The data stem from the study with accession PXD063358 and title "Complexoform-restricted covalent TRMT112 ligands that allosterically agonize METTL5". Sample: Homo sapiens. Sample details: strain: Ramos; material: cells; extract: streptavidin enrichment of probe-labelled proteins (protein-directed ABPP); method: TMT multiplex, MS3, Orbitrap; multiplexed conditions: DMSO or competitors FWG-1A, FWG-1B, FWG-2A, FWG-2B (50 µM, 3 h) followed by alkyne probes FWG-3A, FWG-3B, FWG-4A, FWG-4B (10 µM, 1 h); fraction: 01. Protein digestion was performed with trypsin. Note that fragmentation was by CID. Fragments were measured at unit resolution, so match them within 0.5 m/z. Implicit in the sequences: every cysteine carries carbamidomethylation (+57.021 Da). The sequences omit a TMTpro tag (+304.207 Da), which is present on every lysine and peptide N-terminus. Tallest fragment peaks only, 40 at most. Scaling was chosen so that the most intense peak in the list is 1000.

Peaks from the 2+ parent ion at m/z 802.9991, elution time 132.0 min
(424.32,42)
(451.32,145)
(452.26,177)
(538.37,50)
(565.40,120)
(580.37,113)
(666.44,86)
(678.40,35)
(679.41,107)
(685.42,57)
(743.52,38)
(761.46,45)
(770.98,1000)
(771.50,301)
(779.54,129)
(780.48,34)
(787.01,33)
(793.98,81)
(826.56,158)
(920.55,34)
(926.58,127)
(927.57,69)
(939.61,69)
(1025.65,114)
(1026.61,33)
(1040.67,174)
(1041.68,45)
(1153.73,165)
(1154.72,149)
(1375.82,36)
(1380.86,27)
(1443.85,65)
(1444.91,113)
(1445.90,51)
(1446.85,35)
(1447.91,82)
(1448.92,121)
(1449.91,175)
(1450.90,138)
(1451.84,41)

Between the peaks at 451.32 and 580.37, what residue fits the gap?
The spacing comes out at 129.05. That corresponds to glutamate (E), residue mass 129.04.

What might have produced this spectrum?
{"FITLFVEK": "very high"}

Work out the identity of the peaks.
b1	452.26
y6	1040.67
y7	1153.73
y4	826.56
b7	1154.72
y1	451.32
b4	779.54
b5	926.58
b2	565.40
b6	1025.65
y2	580.37
y3	679.41
b3	666.44
parent-H2O++	793.98
y5	939.61
b5 M+1	927.57
y6 M+1	1041.68
b4-H2O	761.46
a1	424.32
b4 M+1	780.48
b6 M+1	1026.61

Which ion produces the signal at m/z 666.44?
It is b3 at m/z 666.44: the first 3 residues (FIT), charge 1+.